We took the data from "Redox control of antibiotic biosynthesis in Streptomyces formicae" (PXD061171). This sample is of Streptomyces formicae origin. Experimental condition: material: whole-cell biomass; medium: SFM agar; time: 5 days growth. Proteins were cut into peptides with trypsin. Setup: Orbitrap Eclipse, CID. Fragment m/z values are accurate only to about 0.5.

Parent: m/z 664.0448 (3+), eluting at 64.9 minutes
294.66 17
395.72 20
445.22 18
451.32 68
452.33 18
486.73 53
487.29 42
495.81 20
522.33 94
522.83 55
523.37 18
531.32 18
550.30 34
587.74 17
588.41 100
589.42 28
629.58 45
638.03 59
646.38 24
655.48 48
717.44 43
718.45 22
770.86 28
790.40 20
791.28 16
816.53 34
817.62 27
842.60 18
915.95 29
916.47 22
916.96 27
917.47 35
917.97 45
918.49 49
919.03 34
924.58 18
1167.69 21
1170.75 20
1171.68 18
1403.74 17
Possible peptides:
1. [TMTpro]-DGANGAVTAIVEHK[TMTpro] | 90%
Error: -0.7 ppm
Share of listed intensity explained: 45%
Bond coverage: 8 of 13
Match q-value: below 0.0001
Organism: Streptomyces formicae
Measured neutral mass: 1989.113 Da
Order not shown by the fragments: D1-A6
Peak identities:
* 294.66 = y2++
* 445.22 = b7++
* 451.32 = y1+
* 452.33 = y1+ 13C
* 486.73 = b8-H2O++
* 495.81 = b8++
* 522.33 = b9-H2O++
* 531.32 = b9++
* 587.74 = b10++
* 588.41 = y2+
* 589.42 = y2+ 13C
* 717.44 = y3+
* 718.45 = y3+ 13C
* 770.86 = b13++
* 790.40 = b6+
* 816.53 = y4+